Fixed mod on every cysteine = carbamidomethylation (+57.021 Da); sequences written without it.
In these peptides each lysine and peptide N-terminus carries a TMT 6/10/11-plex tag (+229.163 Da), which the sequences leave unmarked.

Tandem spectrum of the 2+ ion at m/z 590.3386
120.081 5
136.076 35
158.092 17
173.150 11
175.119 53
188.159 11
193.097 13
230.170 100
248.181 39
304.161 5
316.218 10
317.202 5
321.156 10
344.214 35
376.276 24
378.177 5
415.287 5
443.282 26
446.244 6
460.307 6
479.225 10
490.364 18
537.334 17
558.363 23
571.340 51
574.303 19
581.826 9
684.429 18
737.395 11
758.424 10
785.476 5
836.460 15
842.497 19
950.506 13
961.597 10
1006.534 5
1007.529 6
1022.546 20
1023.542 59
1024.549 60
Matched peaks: 136.076 = Imm-Y; 158.092 = y1-NH3; 175.119 = y1; 230.170 = cleaved tag; 316.218 = a1; 321.156 = y2-NH3; 344.214 = b1; 378.177 = y3-NH3; 415.287 = a2; 443.282 = b2; 479.225 = y4-NH3; 571.340 = b3; 581.826 = p-NH3^2; 684.429 = b4; 737.395 = y6; 785.476 = b5; 836.460 = y7; 842.497 = b6
Assignment: NVQLTGYR
Estimated confidence: secure
Modified residues: only the fixed ones | Formula: C49[13C]4H87N14[15N]O15 | Mass error: +1.3 ppm | Matched intensity: 53% | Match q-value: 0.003 | From protein: Fibronectin (FN1, P02751) | Protein positions: 1837-1844 | Neutral mass: 1178.663 Da | Cleavage: one end was not made by the enzyme | Stretches of unproven order: none

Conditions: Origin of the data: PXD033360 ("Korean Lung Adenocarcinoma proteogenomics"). Taxonomy: Homo sapiens. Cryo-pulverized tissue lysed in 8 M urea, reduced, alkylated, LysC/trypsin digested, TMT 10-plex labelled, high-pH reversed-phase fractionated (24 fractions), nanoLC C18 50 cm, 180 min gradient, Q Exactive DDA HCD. The sample: material: lung tissue; clinical group: never-smoker lung adenocarcinoma without EGFR or ALK alteration; extract: tryptic peptides, high-pH reversed-phase fraction, global proteome; fraction: 24. Enzymatic digestion was performed using trypsin. Peptides were fragmented with HCD and the spectra were recorded on Q Exactive.